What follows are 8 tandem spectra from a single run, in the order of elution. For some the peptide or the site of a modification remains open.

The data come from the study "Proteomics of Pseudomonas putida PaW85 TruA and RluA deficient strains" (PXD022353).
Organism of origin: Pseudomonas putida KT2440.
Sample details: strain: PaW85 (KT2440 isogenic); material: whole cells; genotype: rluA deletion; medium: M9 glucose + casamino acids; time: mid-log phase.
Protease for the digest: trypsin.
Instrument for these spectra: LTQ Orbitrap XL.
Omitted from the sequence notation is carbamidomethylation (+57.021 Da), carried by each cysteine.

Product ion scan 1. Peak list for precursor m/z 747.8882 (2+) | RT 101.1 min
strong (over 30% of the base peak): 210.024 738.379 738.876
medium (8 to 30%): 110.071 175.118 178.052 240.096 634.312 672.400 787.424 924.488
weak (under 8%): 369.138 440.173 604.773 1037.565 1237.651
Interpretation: QQEALHDALLAER picked at isotope +1 (confidence 99%)
Molecular formula: C63H104N20O22
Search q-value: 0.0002
Assigned peaks:
110.071  imm H
175.118  y1
240.096  b2-NH3
369.138  b3-NH3
440.173  b4-NH3
672.400  y6
738.379  precursor-H2O^2+
738.876  precursor-NH3^2+
787.424  y7
924.488  y8
1037.565  y9
1237.651  y11

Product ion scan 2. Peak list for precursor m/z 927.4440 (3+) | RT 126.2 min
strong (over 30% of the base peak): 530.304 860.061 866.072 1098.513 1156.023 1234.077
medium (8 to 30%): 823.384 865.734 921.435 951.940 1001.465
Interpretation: ALQGVDGHVEWVEAERPTCDAGQVR picked at isotope +1 (confidence 90%)
Molecular formula: C117H183N37O40S
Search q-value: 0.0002
Assigned peaks:
530.304  y5
865.734  y23^3+
866.072  y23^3+ M+1
921.435  precursor-NH3^3+
951.940  y16^2+
1001.465  y17^2+
1098.513  y19^2+
1156.023  y20^2+
1234.077  y22^2+

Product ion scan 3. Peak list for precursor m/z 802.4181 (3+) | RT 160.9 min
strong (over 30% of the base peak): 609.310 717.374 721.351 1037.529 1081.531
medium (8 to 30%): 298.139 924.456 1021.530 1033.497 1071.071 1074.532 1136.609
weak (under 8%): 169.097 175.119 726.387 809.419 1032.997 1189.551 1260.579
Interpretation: KLPPFLFHYADGGAYAEHTLR picked at isotope +2 (confidence 90%)
Molecular formula: C114H163N29O29
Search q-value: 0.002
Assigned peaks:
175.119  y1
721.351  y19^3+
726.387  y6
1032.997  y18^2+
1033.497  y18^2+ M+1
1074.532  y10
1081.531  y19^2+
1189.551  y11
1260.579  y12

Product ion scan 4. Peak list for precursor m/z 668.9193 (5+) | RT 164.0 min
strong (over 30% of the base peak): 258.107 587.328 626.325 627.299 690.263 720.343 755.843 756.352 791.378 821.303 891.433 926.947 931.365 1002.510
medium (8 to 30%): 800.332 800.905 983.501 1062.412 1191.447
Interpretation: TYHGCAMPVQTQLASIAAWQDEAHVRENR picked at isotope +1 (confidence 85%)
Molecular formula: C142H219N45O45S2
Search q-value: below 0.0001
Assigned peaks:
627.299  y10^2+
690.263  b6
720.343  y11^2+
791.378  y13^2+
821.303  b7
891.433  y15^2+
926.947  y16^2+
983.501  y17^2+

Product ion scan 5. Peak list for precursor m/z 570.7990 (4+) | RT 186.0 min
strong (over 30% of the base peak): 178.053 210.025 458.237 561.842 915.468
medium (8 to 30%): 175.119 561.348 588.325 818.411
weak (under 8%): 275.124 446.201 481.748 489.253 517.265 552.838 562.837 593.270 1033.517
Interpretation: HHTLVPGGYAFLAPGAEWSLR picked at isotope +1 (confidence 90%)
Molecular formula: C107H155N29O27
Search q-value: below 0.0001
Assigned peaks:
175.119  y1
275.124  b2
446.201  int(PGGYA)
458.237  y8^2+
481.748  b9^2+
489.253  b4
517.265  b10^2+
588.325  b5
593.270  int(PGGYAF)
818.411  y7
915.468  y8
1033.517  b10

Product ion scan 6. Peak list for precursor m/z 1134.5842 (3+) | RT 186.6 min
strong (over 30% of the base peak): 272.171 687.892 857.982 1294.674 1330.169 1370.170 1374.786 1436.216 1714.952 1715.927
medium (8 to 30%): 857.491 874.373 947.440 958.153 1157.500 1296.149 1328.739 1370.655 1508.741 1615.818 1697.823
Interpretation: LVATGSPDAPPYSWQDPKDPGHLIGANVDLLR picked at isotope +2 (confidence 60%)
Assigned peaks:
687.892  y13^2+
857.491  y8
857.982  y16^2+
947.440  b18-NH3^2+
1294.674  y23^2+
1330.169  y24^2+
1374.786  y13
1436.216  y26^2+
1714.952  y16

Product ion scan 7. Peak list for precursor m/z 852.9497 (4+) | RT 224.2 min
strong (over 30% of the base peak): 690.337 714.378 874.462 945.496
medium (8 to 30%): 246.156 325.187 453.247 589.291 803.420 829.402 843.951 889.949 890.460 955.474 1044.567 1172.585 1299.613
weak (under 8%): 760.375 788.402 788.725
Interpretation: AHPSILDSVKVTAWGSEMPLNQVAAITVEDAR picked at isotope +3 (confidence 80%)
Assigned peaks:
246.156  y2
325.187  int(PLN)
589.291  y5
690.337  y6
803.420  y7
874.462  y8
889.949  b17^2+
945.496  y9
955.474  b18^2+
1044.567  y10
1172.585  b22-H2O^2+

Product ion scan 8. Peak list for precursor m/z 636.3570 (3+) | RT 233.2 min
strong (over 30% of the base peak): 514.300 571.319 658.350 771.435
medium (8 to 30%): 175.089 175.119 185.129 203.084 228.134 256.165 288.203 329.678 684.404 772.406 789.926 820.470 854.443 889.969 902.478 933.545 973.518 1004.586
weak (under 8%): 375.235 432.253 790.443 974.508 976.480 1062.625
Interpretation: GGLVALTHALAMSLGPEIR picked at isotope +1 (confidence 99%)
Molecular formula: C84H144N24O24S
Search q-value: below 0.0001
Assigned peaks:
175.089  int(AM-CO)
175.119  y1
185.129  int(AL)
203.084  int(AM)
228.134  b3
256.165  int(ALA)
288.203  y2
514.300  y4
571.319  y5
684.404  y6
771.435  y7
790.443  y15^2+
820.470  b9
902.478  y8
933.545  b10
973.518  y9
1004.586  b11